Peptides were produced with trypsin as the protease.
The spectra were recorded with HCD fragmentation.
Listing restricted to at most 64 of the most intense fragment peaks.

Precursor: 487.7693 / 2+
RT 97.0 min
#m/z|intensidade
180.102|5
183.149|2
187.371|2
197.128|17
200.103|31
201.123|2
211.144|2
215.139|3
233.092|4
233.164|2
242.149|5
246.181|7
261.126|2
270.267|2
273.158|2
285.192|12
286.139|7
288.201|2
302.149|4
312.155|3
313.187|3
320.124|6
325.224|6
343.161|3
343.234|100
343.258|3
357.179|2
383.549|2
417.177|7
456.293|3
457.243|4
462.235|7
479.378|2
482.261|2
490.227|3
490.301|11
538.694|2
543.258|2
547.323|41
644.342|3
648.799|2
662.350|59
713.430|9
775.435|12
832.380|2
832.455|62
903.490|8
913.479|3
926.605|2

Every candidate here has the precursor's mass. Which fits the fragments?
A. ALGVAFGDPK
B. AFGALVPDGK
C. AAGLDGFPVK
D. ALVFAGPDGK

Option C. How many b and y ions does each candidate match? 2 for A, 1 for B, 10 for C and 1 for D.

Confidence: 99%
Interpreted peaks: 246.181: y2; 343.234: y3; 490.301: y4; 547.323: y5; 662.350: y6; 775.435: y7; 832.455: y8; 903.490: y9; 200.103: b3; 313.187: b4; 325.224: y3-H2O; 644.342: y6-H2O; 285.192: a4; 197.128: internal-PV; 242.149: internal-AGL; 286.139: internal-GLD; 302.149: internal-GFP; 320.124: internal-DGF; 343.161: internal-GLDG; 357.179: internal-AGLD; 417.177: internal-DGFP